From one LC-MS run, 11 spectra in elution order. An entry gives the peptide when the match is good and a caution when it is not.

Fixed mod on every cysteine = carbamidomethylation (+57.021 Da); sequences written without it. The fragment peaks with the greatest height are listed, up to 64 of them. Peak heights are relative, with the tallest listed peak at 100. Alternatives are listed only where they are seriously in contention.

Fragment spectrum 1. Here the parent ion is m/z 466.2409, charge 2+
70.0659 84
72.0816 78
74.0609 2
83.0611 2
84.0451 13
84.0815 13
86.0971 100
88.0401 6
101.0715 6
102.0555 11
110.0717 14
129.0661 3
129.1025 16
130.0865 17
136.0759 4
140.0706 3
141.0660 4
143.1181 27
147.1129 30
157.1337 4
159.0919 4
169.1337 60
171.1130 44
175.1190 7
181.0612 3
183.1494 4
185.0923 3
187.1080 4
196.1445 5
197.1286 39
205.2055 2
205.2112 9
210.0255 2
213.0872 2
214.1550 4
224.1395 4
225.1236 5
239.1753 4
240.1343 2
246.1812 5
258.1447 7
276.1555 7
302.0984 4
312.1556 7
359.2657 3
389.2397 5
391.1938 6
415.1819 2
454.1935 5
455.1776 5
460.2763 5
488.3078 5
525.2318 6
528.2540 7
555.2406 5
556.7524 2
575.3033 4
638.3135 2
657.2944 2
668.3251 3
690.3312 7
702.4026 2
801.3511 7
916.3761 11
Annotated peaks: y1 +K 147.1129; y2 +E 276.1555; y3 +L 389.2397; y4 +A 460.2763; y5 +D 575.3033; y6 +D 690.3312; y1-H2O 129.1025; y1-NH3 130.0865; y2-H2O 258.1447; b2-H2O 224.1395; b2-NH3 225.1236; b4-H2O 454.1935; b4-NH3 455.1776; b5-H2O 525.2318; b6-H2O 638.3135; a1 101.0715; a2 214.1550; internal DDA 302.0984; internal LDDA 415.1819; Imm-E-H2O 84.0451; Imm-K-NH3 84.0815; Imm-L/I 86.0971; Imm-D 88.0401; Imm-E 102.0555
Best match: QLDDALEK
Assignment confidence: almost certain, 99%
Mass error: +1.5 ppm | Share of listed intensity explained: 37% | Bonds covered: 6 of 7
Probable co-eluting peptide: VALPVDGSEHSER, 3+, precursor 465.90. Ions: b2 171.1130; y1 175.1190; y3 391.1938; y4 528.2540; y5 657.2944; y7 801.3511; y8 916.3761

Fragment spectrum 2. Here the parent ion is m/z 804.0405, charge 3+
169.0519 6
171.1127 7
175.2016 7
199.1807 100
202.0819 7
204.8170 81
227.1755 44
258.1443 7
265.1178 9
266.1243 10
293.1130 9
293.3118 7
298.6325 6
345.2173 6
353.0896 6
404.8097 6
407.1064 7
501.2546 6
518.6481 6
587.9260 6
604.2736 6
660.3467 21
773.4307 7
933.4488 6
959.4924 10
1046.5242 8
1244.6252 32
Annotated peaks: y5 660.3467; y6 +I 773.4307; y8 +GE 959.4924; y9 +S 1046.5242; y11 +PT 1244.6252; b2 +II 227.1755; y2-NH3 258.1443; a2 199.1807; internal NS 202.0819; internal YE-CO 265.1178; internal HQ 266.1243; internal YE 293.1130
Best match: IIYETDDDNSPTSGEITFHQK
Assignment confidence: highly likely, 90%
Mass error: +1.0 ppm | Share of listed intensity explained: 61% | Bonds covered: 6 of 20

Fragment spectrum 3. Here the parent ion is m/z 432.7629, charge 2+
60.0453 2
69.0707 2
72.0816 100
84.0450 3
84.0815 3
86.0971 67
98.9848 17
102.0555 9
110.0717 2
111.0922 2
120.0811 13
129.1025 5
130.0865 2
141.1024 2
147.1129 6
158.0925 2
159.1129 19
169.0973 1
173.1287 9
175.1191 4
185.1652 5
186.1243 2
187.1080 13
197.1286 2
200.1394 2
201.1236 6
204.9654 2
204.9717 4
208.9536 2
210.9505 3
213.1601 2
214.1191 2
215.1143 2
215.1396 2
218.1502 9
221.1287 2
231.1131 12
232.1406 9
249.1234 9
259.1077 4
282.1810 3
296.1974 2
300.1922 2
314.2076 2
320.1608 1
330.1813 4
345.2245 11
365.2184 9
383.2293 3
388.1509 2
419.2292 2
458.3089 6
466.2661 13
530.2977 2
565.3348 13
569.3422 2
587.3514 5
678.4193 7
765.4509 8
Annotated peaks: y1 +K 147.1129; y2 +A 218.1502; y3 +F 365.2184; y4 +T 466.2661; y5 +V 565.3348; y6 +I 678.4193; y7 +S 765.4509; y7++ 383.2293; b2 +VS 187.1080; b3 +I 300.1922; y1-H2O 129.1025; y1-NH3 130.0865; y2-H2O 200.1394; y2-NH3 201.1236; b2-H2O 169.0973; b3-H2O 282.1810; a2 159.1129; internal IV-CO 185.1652; internal IV 213.1601; internal TF-CO 221.1287; internal TF-H2O 231.1131; internal TF 249.1234; internal IVT-H2O 296.1974; internal IVT 314.2076; internal TFA 320.1608; internal VTFA 419.2292; Imm-S 60.0453; Imm-V 72.0816; Imm-K-NH3 84.0815; Imm-L/I 86.0971; Imm-F 120.0811
Best match: VSIVTFAK
Assignment confidence: almost certain, 99%
Mass error: -0.5 ppm | Share of listed intensity explained: 75% | Bonds covered: 7 of 7

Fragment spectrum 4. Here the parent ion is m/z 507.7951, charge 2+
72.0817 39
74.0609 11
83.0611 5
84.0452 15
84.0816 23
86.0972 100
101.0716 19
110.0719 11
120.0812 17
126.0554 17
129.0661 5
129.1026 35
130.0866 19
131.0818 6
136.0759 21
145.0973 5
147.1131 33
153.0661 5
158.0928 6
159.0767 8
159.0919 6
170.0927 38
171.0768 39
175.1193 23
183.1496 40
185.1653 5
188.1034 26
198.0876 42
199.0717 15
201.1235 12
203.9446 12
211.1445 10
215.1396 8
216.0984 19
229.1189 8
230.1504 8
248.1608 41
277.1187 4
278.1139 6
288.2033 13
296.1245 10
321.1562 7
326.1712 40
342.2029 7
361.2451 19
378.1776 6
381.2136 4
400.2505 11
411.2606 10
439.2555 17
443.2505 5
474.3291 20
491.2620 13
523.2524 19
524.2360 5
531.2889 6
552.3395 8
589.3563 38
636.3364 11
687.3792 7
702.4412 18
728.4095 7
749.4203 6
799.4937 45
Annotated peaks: y1 +K 147.1131; y2 +T 248.1608; y3 +L 361.2451; y4 +I 474.3291; y5 +D 589.3563; y6 +I 702.4412; y7 +P 799.4937; y7++ 400.2505; b2 +QS 216.0984; y1-H2O 129.1026; y1-NH3 130.0866; y2-H2O 230.1504; b2-H2O 198.0876; b2-NH3 199.0717; b3-NH3 296.1245; b5-H2O 523.2524; b5-NH3 524.2360; b6-H2O 636.3364; b7-H2O 749.4203; a1 101.0716; a2 188.1034; internal PI-CO 183.1496; internal ID-CO 201.1235; internal PI 211.1445; internal LT 215.1396; internal ID 229.1189; internal PID 326.1712; internal IDI 342.2029; internal PIDI 439.2555; internal DILT 443.2505; internal PIDIL 552.3395; Imm-T 74.0609; Imm-Q-NH3 84.0452; Imm-K-NH3 84.0816; Imm-L/I 86.0972
Best match: QSPIDILTK
Assignment confidence: almost certain, 99%
Mass error: -0.1 ppm | Share of listed intensity explained: 68% | Bonds covered: 7 of 8

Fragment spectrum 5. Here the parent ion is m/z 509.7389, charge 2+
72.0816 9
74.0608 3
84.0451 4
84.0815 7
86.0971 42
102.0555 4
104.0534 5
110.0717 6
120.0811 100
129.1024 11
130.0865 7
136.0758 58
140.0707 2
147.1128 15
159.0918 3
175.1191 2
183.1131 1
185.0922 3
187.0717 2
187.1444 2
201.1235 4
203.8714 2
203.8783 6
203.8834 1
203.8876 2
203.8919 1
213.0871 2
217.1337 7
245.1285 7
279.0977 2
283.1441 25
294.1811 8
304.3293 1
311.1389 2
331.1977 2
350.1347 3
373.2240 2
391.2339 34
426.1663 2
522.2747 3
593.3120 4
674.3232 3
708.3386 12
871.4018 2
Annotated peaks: y1 +K 147.1128; y2 +F 294.1811; y3 +P 391.2339; y4 +M 522.2747; y5 +A 593.3120; y6 +D 708.3386; y7 +Y 871.4018; b2 +FY 311.1389; b3 +D 426.1663; y1-H2O 129.1024; y1-NH3 130.0865; y3-H2O 373.2240; a2 283.1441; internal DA 187.0717; internal PF-CO 217.1337; internal PF 245.1285; internal YD 279.0977; internal YDA 350.1347; Imm-K-NH3 84.0815; Imm-M 104.0534; Imm-F 120.0811; Imm-Y 136.0758
Best match: FYDAMPFK
Assignment confidence: almost certain, 99%
Mass error: +0.3 ppm | Share of listed intensity explained: 75% | Bonds covered: 7 of 7

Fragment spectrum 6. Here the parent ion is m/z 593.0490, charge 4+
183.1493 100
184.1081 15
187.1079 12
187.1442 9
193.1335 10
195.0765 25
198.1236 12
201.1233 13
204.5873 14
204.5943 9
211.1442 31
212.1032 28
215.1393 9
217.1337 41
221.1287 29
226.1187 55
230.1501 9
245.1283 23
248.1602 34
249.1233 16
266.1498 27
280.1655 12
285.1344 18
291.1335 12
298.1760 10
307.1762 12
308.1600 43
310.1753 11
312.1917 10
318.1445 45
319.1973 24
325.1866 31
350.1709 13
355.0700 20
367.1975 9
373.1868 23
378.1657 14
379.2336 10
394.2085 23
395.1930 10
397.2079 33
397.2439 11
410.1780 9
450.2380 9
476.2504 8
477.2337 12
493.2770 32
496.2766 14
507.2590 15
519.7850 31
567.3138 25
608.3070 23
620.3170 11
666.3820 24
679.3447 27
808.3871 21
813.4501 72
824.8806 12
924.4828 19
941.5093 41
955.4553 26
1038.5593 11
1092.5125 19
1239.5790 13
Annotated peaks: y2 +TK 248.1602; y3 +A 319.1973; y4 +M 450.2380; y5 +G 507.2590; y6 +T 608.3070; y7 +A 679.3447; y8 +E 808.3871; y9 +F 955.4553; y10 +H 1092.5125; y11 +F 1239.5790; y15++ 824.8806; b2 +NP 212.1032; b3 +L 325.1866; y2-H2O 230.1501; y5-H2O++ 245.1283; b2-NH3 195.0765; b3-H2O 307.1762; b3-NH3 308.1600; b4-H2O 394.2085; b4-NH3 395.1930; b5-H2O 493.2770; a2 184.1081; internal PLS-H2O 280.1655; internal PLS 298.1760; internal PLT 312.1917; internal PLSV 397.2439; internal TNGH 410.1780; internal PLTNGH 620.3170
Best match: NPLSVPLTNGHFHFEATGMATK
Assignment confidence: almost certain, 99%
Mass error: +1.5 ppm | Share of listed intensity explained: 39% | Bonds covered: 13 of 21

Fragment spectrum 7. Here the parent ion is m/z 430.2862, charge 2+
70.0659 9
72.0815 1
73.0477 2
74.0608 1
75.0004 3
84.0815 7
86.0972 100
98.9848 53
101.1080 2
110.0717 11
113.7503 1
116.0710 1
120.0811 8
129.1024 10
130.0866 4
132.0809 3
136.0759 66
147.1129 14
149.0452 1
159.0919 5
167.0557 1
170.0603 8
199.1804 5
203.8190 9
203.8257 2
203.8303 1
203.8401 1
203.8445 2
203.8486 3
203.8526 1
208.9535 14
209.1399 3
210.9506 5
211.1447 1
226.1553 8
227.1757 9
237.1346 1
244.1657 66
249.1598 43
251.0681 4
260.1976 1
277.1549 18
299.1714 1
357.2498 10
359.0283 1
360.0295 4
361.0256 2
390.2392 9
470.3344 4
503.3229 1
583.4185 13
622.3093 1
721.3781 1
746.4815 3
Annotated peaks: y1 +K 147.1129; y2 +P 244.1657; y3 +L 357.2498; y4 +L 470.3344; y5 +I 583.4185; y6 +Y 746.4815; b2 +LY 277.1549; b3 +I 390.2392; b4 +L 503.3229; y1-H2O 129.1024; y1-NH3 130.0866; y2-H2O 226.1553; a2 249.1598; internal IL-CO 199.1804; internal LP 211.1447; internal IL 227.1757; Imm-P 70.0659; Imm-K-NH3 84.0815; Imm-L/I 86.0972; Imm-K 101.1080; Imm-Y 136.0759
Best match: LYILLPK
Assignment confidence: about even, 45%
Runners-up: LYILIPK [about even, 45%]; LYLIIPK [less likely, 10%]

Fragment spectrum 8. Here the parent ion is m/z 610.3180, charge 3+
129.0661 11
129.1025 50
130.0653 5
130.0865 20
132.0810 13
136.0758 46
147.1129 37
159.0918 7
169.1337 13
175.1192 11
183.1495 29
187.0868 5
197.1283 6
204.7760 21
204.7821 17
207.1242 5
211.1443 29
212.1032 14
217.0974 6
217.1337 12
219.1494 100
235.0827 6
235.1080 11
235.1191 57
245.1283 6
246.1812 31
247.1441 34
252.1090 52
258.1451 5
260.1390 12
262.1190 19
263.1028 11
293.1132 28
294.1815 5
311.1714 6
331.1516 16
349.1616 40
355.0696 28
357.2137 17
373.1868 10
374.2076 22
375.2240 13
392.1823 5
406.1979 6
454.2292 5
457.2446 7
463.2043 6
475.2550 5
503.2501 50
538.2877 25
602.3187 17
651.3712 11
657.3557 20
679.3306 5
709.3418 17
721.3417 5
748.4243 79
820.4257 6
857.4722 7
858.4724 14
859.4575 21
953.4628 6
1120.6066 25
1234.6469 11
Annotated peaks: y1 +K 147.1129; y2 +V 246.1812; y3 +E 375.2240; y4 +Y 538.2877; y5 +L 651.3712; y6 +P 748.4243; y9 +PFQ 1120.6066; y10 +N 1234.6469; b2 +VF 247.1441; b6 709.3418; b8 +PF 953.4628; y1-H2O 129.1025; y1-NH3 130.0865; y3-H2O 357.2137; y7-H2O 858.4724; y7-NH3 859.4575; a2 219.1494; internal PL-CO 183.1495; internal PH-CO 207.1242; internal PL 211.1443; internal NP 212.1032; internal PF-CO 217.1337; internal PH 235.1191; internal PF 245.1283; internal HN 252.1090; internal FN 262.1190; internal YE 293.1132; internal NPH 349.1616; internal PFQ 373.1868; internal PLY 374.2076; internal YEV 392.1823; internal LYE 406.1979; internal NPHN 463.2043; internal PLYE 503.2501; internal PLYEV 602.3187; internal PHNPFQ 721.3417; Imm-Y 136.0758
Best match: VFNPHNPFQPLYEVK
Assignment confidence: almost certain, 99%
Mass error: +0.7 ppm | Share of listed intensity explained: 78% | Bonds covered: 10 of 14

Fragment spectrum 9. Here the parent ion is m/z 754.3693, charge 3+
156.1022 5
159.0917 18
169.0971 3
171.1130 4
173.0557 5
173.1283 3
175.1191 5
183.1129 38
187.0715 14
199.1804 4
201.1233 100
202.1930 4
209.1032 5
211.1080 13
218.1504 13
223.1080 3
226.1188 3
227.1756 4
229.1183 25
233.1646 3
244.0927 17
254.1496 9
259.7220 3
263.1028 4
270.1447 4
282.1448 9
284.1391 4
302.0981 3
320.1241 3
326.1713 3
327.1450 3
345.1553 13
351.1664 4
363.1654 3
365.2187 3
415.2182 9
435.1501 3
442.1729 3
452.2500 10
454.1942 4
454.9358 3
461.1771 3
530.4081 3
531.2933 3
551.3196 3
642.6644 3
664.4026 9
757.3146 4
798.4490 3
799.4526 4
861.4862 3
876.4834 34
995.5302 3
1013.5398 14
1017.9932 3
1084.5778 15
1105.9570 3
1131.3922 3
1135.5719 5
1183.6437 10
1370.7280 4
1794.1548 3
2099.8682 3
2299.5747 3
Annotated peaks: y2 +AK 218.1504; y3 +F 365.2187; y3++ 183.1129; y4 +S 452.2500; y5 +V 551.3196; y6 +L 664.4026; y8 +PD 876.4834; y9 +H 1013.5398; y10 +A 1084.5778; y11 +V 1183.6437; b2 +EV 229.1183; y9-H2O 995.5302; b2-H2O 211.1080; b3-H2O 282.1448; b5-H2O 454.1942; a2 201.1233; internal VA 171.1130; internal DG 173.0557; internal AD 187.0715; internal AH 209.1032; internal ADG 244.0927; internal FD 263.1028; internal DGF 320.1241; internal PDL 326.1713; internal GTW-H2O 327.1450; internal GTW 345.1553; internal DLVS 415.2182; internal DGFD 435.1501; Imm-W 159.0917
Best match: EVADGFDGTWVAHPDLVSFAK
Assignment confidence: almost certain, 99%
Mass error: +2.7 ppm | Share of listed intensity explained: 77% | Bonds covered: 10 of 20

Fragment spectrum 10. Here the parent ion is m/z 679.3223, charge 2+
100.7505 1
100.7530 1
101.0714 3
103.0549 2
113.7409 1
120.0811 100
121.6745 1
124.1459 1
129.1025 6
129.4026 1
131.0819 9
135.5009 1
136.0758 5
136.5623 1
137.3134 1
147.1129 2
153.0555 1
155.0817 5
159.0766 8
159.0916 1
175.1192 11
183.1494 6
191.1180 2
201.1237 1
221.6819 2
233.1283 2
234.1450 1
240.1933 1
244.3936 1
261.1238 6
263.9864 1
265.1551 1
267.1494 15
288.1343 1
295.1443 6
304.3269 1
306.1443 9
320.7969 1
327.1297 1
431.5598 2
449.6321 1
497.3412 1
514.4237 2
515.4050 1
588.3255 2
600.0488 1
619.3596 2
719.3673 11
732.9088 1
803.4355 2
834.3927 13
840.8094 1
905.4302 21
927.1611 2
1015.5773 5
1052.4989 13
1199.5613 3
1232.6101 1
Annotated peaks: y1 +R 175.1192; y4 +NWL 588.3255; y5 +M 719.3673; y6 +D 834.3927; y7 +A 905.4302; y8 +F 1052.4989; y9 +F 1199.5613; b2 +SA 159.0766; b3 +F 306.1443; b3-H2O 288.1343; a2 131.0819; internal FF-CO 267.1494; internal FF 295.1443; Imm-F 120.0811; Imm-W 159.0916
Best match: SAFFADMNWLR
Assignment confidence: almost certain, 99%
Mass error: +1.1 ppm | Share of listed intensity explained: 72% | Bonds covered: 7 of 10

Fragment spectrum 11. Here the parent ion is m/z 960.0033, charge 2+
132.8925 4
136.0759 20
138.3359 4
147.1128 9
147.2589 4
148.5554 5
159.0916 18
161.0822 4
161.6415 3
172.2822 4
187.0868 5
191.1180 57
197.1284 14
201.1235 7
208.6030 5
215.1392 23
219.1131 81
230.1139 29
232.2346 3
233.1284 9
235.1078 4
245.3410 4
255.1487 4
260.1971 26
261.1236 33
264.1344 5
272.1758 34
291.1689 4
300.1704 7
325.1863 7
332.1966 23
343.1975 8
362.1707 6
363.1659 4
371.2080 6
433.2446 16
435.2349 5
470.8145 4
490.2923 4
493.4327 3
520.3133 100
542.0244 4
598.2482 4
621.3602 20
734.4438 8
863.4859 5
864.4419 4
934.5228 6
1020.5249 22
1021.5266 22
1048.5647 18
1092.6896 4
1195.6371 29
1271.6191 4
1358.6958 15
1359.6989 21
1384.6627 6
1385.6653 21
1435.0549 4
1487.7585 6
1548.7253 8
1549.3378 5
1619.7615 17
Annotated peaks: y1 +K 147.1128; y2 +I 260.1971; y4 +PY 520.3133; y5 +T 621.3602; y6 +L 734.4438; y7 +E 863.4859; y8 +A 934.5228; y9 +N 1048.5647; y10 +F 1195.6371; y11 +Y 1358.6958; b2 +AF 219.1131; b3 +L 332.1966; b4 +T 433.2446; a2 191.1180; internal LT-H2O 197.1284; internal LT 215.1392; internal TQ 230.1139; internal PY-CO 233.1284; internal PY 261.1236; internal LTQ-H2O 325.1863; internal LTQ 343.1975; internal TPY 362.1707; Imm-Y 136.0759; y11 isotope 1359.6989
Best match: AFLTQYFNAELTPYIK
Assignment confidence: almost certain, 99%
Mass error: +2.3 ppm | Share of listed intensity explained: 67% | Bonds covered: 13 of 15

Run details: The proteins were cleaved with trypsin. Which instrument? Q Exactive.